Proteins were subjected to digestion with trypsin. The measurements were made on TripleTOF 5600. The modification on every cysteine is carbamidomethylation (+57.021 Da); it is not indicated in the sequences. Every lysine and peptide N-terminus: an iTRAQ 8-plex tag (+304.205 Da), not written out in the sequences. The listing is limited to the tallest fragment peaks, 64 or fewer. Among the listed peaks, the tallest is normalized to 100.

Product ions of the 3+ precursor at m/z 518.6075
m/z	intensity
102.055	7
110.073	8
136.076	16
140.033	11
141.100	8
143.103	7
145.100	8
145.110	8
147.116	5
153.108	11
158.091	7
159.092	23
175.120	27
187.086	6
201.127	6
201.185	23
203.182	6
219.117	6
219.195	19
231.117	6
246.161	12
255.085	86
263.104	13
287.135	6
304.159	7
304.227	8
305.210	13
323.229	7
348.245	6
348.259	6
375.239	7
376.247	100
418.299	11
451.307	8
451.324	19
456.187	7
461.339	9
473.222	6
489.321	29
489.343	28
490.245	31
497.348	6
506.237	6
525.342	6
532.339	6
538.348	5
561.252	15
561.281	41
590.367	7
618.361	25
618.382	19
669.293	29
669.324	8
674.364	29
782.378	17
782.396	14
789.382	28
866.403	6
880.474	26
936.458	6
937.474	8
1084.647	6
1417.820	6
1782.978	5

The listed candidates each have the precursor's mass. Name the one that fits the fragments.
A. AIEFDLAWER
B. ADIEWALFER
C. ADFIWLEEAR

It's A: AIEFDLAWER. b and y ions with a match: 11 for A, 3 for B and 2 for C.

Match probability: 99%
Peaks accounted for: 376.25 [b1] | 561.28 [y4] | 490.25 [y3] | 674.36 [y5] | 789.38 [y6] | 489.34 [b2] | 175.12 [y1] | 880.47 [b5] | 159.09 [imm W] | 618.38 [b3] | 263.10 [internal FD] | 461.34 [a2] | 158.09 [y1-NH3] | 102.06 [imm E] | 304.16 [y2] | 287.14 [y2-NH3] | 936.46 [y7] | 348.26 [a1] | 473.22 [y3-NH3]